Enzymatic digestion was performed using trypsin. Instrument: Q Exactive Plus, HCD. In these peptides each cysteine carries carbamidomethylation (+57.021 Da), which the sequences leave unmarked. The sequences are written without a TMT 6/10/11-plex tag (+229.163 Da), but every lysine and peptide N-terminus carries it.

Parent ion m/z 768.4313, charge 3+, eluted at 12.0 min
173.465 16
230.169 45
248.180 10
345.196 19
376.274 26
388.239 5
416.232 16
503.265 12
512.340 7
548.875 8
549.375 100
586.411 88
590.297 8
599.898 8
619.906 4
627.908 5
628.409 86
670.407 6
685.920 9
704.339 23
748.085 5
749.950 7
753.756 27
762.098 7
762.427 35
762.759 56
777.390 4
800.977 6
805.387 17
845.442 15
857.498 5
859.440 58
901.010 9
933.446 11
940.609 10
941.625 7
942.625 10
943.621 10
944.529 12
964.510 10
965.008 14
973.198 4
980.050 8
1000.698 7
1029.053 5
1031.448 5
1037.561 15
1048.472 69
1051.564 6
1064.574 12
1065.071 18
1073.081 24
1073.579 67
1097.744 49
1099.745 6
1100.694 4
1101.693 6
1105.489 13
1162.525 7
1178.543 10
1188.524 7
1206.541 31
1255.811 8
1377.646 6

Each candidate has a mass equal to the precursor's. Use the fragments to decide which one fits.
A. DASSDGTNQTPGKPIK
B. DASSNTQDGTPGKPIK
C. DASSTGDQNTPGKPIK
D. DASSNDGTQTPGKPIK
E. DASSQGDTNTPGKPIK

DASSNTQDGTPGKPIK, option B.

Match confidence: 99%
Identified fragments: y6++ (549.375); y3 (586.411); y8++ (628.409); b8 (1048.472); b13++ (859.440); precursor-NH3+++ (762.759); y6 (1097.744); tag ion (230.169); precursor-H2O+++ (762.427); b10 (1206.541); y1 (376.274); b5 (704.339); b1 (345.196); b6 (805.387); b2 (416.232); b15++ iso1 (965.008); b9 (1105.489); b3 (503.265); y14++ (944.529); b7 (933.446); b15++ (964.510); a10 (1178.543); y13++ (901.010); y9++ (685.920); b4 (590.297); y15++ (980.050); y7++ (599.898); y8 (1255.811); y10++ (749.950); y5 (1000.698); int PGK (512.340); b10-H2O (1188.524); a2 (388.239); b8-NH3 (1031.448); y12++ (857.498); a6 (777.390)